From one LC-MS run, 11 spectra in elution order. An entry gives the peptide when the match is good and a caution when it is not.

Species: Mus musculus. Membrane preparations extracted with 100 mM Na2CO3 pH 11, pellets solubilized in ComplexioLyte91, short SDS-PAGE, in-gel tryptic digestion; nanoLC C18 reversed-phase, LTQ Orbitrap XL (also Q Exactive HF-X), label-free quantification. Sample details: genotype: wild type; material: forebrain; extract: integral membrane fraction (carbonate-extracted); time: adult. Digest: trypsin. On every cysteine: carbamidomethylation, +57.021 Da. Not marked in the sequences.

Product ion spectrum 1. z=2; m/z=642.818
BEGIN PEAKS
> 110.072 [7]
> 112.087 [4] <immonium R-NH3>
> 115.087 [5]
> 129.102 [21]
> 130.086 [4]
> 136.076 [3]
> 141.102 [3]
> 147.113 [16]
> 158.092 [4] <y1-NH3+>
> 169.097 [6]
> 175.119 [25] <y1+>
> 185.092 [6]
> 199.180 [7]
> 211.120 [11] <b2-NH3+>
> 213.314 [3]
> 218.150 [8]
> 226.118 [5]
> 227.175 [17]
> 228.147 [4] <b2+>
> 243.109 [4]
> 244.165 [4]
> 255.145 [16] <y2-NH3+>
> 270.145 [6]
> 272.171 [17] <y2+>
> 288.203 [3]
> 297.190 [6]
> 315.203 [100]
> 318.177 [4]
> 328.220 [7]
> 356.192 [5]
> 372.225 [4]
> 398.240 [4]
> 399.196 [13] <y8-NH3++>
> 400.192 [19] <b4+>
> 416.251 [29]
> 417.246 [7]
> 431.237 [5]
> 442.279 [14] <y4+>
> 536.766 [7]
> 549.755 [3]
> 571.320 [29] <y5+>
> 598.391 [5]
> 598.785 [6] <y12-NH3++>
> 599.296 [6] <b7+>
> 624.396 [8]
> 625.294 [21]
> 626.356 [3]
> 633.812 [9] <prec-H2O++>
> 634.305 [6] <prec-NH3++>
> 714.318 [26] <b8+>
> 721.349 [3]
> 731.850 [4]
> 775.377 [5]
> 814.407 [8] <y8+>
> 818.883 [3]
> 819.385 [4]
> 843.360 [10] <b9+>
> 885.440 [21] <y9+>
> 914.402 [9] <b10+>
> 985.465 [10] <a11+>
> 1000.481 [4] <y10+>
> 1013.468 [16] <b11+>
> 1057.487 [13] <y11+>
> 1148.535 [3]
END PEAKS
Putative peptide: ARGDAGADEAVPR (prob. 0.99)

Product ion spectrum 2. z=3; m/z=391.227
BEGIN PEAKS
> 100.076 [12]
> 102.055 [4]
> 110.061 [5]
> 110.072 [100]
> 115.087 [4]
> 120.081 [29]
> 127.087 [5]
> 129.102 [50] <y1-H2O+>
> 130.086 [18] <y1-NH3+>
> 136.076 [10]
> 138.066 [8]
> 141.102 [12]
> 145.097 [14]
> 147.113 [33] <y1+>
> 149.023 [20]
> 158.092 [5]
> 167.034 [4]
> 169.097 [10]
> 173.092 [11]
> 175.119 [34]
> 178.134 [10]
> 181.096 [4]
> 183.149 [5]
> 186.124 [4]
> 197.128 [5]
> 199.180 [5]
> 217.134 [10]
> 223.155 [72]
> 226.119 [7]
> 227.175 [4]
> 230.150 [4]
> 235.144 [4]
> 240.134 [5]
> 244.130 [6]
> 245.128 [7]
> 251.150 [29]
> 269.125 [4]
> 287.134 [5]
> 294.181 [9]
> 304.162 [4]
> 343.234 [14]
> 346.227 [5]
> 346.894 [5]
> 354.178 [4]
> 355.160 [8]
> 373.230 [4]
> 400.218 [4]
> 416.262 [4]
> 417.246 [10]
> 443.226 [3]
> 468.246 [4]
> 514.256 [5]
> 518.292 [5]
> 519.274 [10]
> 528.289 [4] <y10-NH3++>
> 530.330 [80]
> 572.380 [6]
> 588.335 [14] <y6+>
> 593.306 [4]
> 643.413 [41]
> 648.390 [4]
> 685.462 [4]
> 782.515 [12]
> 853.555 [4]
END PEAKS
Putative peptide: VQDKLPTATAK (prob. 0.60)

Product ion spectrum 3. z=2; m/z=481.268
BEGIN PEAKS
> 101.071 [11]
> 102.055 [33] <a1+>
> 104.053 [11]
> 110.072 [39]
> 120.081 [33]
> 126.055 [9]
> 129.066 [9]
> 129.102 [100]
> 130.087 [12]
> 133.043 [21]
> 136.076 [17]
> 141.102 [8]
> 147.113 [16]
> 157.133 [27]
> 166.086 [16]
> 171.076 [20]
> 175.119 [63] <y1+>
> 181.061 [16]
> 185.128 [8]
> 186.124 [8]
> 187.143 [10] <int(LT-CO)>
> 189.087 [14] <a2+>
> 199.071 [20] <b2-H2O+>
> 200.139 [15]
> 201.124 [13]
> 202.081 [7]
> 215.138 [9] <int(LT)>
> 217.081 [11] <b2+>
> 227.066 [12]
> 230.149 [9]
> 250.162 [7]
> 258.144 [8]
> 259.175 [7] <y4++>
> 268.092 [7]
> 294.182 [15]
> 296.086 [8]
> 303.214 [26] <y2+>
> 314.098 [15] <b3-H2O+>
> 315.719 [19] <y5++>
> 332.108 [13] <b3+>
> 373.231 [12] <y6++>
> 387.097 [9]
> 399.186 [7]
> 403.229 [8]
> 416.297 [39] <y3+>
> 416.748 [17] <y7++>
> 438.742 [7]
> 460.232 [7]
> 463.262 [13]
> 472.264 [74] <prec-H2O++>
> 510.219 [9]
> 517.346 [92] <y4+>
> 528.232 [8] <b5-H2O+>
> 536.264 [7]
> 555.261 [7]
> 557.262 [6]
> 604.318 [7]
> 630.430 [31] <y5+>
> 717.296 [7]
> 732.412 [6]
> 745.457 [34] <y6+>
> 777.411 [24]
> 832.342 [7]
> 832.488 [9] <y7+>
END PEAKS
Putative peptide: ESDLTLKR (prob. 0.99)

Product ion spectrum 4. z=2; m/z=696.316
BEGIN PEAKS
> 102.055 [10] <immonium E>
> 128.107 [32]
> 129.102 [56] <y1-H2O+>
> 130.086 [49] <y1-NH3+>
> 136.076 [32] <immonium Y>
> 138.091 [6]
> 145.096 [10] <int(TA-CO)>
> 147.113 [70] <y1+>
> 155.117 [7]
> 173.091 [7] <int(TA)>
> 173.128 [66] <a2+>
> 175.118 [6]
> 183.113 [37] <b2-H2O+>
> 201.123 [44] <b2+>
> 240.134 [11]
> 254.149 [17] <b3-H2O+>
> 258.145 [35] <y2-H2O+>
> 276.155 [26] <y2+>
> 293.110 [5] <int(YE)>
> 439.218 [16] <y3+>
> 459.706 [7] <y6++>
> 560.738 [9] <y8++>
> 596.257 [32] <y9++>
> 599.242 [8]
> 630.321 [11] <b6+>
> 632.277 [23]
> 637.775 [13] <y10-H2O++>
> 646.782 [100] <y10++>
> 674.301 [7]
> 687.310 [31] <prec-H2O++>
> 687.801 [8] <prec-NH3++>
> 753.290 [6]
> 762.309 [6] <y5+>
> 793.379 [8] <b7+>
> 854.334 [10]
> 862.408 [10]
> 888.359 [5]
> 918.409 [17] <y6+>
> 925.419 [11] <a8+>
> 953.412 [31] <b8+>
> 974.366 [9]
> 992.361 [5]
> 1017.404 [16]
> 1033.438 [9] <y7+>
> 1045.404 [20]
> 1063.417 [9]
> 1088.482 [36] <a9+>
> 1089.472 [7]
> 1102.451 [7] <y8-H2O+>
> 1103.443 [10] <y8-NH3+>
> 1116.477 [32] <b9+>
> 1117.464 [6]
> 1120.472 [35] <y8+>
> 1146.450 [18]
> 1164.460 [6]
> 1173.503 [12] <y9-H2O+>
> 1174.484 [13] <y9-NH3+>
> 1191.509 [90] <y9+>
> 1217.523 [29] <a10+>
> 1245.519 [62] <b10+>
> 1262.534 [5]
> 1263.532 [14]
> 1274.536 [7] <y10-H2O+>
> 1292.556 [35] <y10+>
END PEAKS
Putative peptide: VTASDRYCYEK (prob. 0.99)

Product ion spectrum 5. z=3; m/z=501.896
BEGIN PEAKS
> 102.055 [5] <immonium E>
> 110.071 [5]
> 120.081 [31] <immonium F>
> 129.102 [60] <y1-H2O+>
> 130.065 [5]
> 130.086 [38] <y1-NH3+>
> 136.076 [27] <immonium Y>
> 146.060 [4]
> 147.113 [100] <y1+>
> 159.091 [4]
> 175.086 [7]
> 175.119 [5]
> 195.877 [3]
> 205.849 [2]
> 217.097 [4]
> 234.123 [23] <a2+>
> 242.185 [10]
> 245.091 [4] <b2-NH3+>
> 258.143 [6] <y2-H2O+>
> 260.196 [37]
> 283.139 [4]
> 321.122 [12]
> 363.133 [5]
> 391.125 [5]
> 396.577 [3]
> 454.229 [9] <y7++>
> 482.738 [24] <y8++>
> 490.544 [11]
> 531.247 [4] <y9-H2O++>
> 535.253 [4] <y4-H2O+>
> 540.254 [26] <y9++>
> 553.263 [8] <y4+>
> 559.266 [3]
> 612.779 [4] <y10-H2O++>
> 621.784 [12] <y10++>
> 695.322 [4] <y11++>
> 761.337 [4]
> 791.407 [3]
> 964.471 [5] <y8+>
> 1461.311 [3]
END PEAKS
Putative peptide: NFYDGPEKNYEK (prob. 0.99)

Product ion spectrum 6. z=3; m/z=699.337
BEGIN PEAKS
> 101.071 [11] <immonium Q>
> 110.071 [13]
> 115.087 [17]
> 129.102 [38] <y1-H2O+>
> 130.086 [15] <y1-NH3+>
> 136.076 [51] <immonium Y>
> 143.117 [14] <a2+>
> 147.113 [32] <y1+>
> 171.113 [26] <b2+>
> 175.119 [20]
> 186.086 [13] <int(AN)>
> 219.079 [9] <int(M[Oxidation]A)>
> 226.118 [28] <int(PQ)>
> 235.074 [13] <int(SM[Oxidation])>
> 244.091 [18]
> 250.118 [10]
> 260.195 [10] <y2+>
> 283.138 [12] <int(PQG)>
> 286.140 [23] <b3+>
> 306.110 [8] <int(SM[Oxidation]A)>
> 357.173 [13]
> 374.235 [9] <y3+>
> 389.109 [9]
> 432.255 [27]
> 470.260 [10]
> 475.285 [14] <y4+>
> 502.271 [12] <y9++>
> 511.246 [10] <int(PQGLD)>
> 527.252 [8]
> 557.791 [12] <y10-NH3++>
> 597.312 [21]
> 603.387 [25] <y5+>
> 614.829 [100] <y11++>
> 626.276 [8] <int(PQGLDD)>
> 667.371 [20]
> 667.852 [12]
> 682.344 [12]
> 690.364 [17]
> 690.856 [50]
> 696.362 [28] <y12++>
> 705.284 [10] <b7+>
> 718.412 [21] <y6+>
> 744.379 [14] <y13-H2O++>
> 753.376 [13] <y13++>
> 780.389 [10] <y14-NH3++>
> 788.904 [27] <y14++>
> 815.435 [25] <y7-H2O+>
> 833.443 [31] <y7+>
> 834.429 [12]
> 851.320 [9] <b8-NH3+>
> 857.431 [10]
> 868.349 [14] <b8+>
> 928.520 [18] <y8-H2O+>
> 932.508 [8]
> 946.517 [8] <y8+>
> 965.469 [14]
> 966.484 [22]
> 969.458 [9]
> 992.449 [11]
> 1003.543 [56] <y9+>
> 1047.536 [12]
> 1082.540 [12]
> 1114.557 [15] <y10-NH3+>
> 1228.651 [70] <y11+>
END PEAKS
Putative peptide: LGDSM[Oxidation]ANYPQGLDDKTNIK (prob. 0.99)

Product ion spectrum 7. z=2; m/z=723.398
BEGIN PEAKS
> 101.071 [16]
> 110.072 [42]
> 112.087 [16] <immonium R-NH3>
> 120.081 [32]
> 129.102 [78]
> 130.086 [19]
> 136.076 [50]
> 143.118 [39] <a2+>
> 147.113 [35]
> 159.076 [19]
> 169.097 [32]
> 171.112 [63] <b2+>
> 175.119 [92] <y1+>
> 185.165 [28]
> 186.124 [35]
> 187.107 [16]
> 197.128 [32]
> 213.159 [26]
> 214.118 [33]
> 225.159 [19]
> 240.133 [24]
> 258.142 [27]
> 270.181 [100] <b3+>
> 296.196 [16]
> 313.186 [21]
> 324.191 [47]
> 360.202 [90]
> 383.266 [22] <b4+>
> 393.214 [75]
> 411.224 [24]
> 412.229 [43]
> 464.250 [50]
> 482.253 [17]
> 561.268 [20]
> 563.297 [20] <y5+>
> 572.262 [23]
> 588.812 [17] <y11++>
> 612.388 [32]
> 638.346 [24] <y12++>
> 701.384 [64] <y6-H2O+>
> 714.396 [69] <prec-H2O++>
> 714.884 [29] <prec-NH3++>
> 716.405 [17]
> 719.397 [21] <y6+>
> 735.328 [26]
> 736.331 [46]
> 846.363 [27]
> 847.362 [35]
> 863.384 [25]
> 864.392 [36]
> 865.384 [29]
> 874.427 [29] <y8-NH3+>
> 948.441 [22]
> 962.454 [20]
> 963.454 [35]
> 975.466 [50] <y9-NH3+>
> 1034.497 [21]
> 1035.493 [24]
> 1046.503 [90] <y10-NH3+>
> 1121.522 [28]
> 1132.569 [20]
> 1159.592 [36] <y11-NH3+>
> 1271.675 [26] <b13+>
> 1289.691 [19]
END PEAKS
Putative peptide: GIVIATGDRTVMGR (prob. 0.90)

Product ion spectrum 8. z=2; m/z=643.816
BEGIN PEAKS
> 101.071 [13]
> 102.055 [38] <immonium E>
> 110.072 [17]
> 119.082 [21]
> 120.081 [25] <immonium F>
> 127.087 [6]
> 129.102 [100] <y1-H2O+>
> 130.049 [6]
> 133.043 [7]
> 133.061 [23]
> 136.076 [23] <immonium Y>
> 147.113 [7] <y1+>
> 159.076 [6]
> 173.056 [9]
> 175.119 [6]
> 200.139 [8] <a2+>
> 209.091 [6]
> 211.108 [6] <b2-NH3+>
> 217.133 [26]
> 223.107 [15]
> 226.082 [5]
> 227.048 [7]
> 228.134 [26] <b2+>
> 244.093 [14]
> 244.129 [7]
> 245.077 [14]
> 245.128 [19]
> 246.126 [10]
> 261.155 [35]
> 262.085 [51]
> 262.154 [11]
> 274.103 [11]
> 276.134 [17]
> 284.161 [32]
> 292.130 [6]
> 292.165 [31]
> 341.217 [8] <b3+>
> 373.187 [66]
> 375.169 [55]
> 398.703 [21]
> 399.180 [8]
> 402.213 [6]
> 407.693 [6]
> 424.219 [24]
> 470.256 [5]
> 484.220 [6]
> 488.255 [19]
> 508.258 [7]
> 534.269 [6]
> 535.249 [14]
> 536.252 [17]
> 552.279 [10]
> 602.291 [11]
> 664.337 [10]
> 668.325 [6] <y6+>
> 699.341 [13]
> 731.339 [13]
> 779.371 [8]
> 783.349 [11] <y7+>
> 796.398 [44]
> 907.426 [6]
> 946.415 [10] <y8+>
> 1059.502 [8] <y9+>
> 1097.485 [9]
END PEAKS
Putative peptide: INLYDSFEASK (prob. 0.90)
Further peaks fit a co-eluting peptide: TCLLNETGDEPFQYKN [z=3] - 133.061 = y1+; 261.155 = y2+; 262.085 = b2+; 375.169 = b3+; 424.219 = y3+; 488.255 = b4+; 552.279 = y4+; 699.341 = y5+; 731.339 = b6+; 796.398 = y6+; 1097.485 = y9+

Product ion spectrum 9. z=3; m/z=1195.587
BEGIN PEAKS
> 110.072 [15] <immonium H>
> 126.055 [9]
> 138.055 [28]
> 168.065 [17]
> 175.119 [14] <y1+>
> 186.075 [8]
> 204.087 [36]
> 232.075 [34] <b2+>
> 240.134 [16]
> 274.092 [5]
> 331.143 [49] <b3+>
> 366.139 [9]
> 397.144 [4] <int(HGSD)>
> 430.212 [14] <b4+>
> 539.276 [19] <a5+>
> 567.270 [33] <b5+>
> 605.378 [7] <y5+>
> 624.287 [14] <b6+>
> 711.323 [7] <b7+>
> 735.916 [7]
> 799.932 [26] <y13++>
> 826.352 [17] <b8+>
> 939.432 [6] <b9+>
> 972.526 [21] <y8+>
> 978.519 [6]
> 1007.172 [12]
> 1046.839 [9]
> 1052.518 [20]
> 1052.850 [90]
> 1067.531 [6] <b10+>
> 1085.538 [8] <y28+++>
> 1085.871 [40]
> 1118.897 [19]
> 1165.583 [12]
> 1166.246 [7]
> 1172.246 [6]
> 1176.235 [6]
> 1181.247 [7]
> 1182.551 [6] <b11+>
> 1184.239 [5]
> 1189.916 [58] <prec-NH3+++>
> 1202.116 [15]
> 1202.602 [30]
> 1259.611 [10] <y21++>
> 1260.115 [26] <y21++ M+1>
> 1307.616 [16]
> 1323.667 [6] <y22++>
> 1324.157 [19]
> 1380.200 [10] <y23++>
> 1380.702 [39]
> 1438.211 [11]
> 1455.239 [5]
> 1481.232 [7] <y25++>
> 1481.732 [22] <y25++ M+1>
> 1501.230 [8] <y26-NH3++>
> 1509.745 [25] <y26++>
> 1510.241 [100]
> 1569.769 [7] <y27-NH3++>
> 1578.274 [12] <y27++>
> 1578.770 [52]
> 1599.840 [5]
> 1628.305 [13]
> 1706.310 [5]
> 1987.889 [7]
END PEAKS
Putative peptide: ACVVHGSDLKDMTSEQLDEILRDHTEIVFAR (prob. 0.90)

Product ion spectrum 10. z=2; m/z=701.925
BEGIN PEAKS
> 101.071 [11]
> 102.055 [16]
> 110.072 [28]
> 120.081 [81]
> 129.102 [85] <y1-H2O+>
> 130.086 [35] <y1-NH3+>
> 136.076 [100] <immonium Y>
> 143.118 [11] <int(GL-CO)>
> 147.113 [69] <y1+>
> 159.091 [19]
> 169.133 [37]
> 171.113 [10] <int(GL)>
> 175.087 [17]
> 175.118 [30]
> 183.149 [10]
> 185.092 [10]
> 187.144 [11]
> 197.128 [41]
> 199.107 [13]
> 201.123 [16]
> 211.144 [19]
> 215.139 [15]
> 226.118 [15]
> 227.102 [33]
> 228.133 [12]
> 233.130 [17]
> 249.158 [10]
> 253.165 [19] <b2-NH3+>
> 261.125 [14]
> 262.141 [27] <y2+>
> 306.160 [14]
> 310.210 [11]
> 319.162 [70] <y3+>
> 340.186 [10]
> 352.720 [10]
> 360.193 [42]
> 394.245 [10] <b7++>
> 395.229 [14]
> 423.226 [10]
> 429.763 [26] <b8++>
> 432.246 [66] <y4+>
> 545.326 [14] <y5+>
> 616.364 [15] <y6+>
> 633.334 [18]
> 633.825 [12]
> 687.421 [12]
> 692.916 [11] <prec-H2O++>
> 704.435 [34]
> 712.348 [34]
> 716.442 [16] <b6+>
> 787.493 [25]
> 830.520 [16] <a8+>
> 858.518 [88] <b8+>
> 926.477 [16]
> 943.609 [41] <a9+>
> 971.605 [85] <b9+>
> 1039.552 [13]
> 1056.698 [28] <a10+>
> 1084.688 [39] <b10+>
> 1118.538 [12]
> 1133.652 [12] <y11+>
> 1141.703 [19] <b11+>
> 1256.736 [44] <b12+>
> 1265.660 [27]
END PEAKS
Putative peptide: LRYGLLAAILGDK (prob. 0.99)

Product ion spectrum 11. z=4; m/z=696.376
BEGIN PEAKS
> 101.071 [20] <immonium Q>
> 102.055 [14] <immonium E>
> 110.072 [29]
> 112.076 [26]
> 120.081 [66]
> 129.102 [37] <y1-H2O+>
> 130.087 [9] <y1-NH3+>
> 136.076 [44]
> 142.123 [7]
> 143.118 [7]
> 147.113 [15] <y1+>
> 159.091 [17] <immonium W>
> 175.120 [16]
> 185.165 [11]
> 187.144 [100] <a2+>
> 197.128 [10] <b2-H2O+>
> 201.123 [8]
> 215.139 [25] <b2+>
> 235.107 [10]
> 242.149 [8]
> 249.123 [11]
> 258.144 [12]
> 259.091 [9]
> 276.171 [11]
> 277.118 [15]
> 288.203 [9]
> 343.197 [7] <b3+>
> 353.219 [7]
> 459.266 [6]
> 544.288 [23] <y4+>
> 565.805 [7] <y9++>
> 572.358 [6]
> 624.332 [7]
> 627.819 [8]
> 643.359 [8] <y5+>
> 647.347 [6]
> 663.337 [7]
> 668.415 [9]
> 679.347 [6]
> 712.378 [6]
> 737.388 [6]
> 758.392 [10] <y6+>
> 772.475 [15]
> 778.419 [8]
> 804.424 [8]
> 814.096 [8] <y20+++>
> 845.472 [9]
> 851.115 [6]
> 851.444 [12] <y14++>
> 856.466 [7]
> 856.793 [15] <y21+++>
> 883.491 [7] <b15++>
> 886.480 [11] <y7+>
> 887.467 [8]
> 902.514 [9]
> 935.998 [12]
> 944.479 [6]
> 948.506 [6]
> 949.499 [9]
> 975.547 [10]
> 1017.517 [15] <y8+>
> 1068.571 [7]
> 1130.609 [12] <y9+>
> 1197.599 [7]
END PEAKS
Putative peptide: TLQILRENLEEEAIIMKDVPNWK (prob. 0.90)